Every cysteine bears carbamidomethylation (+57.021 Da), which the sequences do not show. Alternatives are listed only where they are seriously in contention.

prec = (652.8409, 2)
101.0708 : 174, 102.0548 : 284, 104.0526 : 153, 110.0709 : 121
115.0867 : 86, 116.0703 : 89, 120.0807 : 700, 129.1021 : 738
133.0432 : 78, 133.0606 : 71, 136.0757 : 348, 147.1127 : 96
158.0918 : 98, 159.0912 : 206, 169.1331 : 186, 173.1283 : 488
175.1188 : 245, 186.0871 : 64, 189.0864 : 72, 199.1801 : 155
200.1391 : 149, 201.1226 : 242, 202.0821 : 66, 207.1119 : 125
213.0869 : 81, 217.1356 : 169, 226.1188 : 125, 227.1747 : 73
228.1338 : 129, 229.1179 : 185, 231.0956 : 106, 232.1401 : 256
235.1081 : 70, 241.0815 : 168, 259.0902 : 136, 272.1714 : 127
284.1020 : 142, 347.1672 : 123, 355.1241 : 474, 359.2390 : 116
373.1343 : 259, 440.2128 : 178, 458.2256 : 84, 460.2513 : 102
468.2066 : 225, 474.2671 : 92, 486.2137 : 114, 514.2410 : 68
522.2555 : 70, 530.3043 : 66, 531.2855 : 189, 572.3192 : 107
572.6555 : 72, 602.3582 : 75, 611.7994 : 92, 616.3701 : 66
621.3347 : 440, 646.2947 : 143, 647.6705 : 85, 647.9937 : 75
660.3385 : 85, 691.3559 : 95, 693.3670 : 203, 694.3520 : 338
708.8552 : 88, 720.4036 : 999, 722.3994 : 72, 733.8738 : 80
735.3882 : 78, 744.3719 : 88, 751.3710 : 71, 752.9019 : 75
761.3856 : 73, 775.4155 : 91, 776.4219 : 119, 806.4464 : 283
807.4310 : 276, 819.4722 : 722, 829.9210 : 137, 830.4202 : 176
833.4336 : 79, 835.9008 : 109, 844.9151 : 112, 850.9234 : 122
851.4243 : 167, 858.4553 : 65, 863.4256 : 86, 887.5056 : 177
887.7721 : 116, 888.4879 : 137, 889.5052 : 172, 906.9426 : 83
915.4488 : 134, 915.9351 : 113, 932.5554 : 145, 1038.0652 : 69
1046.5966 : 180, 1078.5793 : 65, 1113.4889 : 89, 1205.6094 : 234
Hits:
  EENLVVFDLAR: probable
Chemical formula: C58H93N15O19
Theoretical neutral mass: 1303.6772 Da
Precursor error: -7.6 ppm
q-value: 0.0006
Peptide ends: one end was not made by the enzyme
Residues the ladder does not order: L9-A10
Interpreted peaks:
a1+ 102.0548
F immonium 120.0807
y1-NH3+ 158.0918
y1+ 175.1188
a2+ 231.0956
b2-H2O+ 241.0815
b2+ 259.0902
b3-H2O+ 355.1241
y3+ 359.2390
b3+ 373.1343
a4+ 458.2256
b4-H2O+ 468.2066
y4+ 474.2671
b4+ 486.2137
y5+ 621.3347
y6+ 720.4036
y7+ 819.4722
y8+ 932.5554
y9+ 1046.5966

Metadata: Bead-beating lysis in 5% SDS, S-Trap digestion with trypsin, 1 µg peptides on 75 cm PepMap C18 nanoLC, 140 min gradient, Orbitrap Exploris 480 DDA top-15. Conditions of this sample: material: tempeh; extract: SDS lysate, S-Trap tryptic peptides. The enzyme used for digestion was trypsin. Spectra were acquired by HCD fragmentation; the instrument was Orbitrap Exploris 480.